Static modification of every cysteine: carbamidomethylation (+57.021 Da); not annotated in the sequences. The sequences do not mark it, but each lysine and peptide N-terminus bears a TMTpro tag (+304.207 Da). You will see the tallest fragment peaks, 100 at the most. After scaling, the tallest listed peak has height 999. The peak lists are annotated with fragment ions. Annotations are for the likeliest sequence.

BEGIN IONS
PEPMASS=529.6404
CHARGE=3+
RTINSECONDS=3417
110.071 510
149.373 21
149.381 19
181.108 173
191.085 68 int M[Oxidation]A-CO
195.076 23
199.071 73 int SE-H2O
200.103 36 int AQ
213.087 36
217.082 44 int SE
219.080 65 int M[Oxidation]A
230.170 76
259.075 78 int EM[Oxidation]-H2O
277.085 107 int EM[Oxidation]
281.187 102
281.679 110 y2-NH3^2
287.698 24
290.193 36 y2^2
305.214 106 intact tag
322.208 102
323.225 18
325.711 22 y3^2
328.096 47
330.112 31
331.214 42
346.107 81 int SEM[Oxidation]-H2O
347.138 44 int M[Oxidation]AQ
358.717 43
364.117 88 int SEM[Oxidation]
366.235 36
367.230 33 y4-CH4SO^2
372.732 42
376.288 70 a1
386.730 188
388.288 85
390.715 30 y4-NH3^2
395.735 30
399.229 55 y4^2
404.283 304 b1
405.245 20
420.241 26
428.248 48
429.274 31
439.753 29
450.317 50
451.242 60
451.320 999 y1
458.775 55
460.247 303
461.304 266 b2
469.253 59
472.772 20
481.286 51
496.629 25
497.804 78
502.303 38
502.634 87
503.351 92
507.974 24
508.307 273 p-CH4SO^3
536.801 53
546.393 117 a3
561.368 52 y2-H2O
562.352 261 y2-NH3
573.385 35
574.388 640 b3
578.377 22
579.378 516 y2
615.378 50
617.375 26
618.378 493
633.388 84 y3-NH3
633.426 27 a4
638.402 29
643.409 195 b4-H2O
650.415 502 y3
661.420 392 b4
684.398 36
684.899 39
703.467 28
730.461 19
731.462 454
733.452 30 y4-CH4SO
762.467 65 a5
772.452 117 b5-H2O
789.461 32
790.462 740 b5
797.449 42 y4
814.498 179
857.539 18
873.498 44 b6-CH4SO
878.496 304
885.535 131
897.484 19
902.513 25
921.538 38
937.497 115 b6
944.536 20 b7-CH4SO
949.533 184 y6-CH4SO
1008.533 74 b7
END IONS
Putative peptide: VGLSEM[Oxidation]AQK [very high, 99%]
PTMs: oxidation on M6
Elemental formula: C56[13C]14H121N13[15N]4O21S
Calculated mass: 1585.8995 Da
Cleavages seen: 8 of 8
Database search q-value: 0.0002
Protein match: ATPase family gene 2 protein homolog A (AFG2A, Q8NB90)
Protein positions: 111-119
Taxon: Homo sapiens
Neutral mass: 1585.899 Da

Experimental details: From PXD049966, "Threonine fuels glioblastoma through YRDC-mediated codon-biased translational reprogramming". Origin (species): Homo sapiens. Recorded for this sample: strain: GSC456; material: glioblastoma stem cells; health: glioblastoma; fraction: 04. Digestion was done with trypsin. The instrument in this experiment was Orbitrap Fusion Lumos; ions were fragmented by HCD.